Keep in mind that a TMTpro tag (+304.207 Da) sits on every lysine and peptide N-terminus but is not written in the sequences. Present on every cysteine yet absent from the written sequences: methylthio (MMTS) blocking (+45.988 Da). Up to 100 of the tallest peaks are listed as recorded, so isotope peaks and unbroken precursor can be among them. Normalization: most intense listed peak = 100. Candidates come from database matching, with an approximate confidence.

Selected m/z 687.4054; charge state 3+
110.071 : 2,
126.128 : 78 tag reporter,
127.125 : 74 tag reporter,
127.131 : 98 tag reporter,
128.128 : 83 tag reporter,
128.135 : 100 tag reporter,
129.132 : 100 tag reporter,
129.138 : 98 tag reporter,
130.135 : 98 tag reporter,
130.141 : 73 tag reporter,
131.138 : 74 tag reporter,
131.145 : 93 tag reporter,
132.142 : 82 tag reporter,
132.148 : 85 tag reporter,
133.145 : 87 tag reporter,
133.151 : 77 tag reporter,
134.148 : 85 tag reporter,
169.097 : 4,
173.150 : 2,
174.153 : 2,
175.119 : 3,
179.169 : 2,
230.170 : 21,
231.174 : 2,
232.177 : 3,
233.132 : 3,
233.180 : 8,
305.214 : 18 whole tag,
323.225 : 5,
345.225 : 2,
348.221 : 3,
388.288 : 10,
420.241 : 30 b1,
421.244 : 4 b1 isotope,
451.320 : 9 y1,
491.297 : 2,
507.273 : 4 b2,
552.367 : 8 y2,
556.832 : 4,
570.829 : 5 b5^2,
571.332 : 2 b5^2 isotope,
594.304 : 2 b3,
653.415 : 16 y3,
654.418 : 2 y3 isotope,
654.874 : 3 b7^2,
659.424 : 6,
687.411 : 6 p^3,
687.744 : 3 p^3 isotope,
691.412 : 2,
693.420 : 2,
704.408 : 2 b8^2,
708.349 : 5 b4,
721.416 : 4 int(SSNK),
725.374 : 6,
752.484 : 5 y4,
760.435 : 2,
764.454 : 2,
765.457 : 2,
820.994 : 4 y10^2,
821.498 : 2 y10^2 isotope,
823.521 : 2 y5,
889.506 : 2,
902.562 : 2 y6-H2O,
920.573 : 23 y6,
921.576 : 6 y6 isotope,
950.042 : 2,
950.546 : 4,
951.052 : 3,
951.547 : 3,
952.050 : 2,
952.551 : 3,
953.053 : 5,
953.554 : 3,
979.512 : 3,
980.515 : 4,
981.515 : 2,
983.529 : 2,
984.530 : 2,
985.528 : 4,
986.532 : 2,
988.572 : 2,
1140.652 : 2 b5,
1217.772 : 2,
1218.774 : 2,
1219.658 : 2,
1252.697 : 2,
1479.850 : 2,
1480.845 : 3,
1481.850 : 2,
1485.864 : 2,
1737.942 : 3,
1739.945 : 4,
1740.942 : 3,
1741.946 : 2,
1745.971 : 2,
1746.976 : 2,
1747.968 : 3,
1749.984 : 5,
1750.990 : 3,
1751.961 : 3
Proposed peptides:
- N[+0.9840]SSNKPAVTTK: near certain
Chemical formula: C71[13C]21H157N17[15N]6O28; Precursor error: -7.3 ppm; Intensity explained: 89%; Backbone bonds with an ion: 10 of 10; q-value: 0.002; Protein match: Nucleolar and coiled-body phosphoprotein 1 (NOLC1, Q14978); Taxon: Homo sapiens; Precursor neutral mass: 2059.194 Da; Stretches of unproven order: none

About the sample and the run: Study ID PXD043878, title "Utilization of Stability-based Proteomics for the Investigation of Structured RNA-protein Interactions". The sample was taken from Homo sapiens. Recorded for this sample: strain: LNCaP; material: nuclear lysate. The proteins had been digested by trypsin. Recorded with HCD fragmentation (instrument: Orbitrap Exploris 480).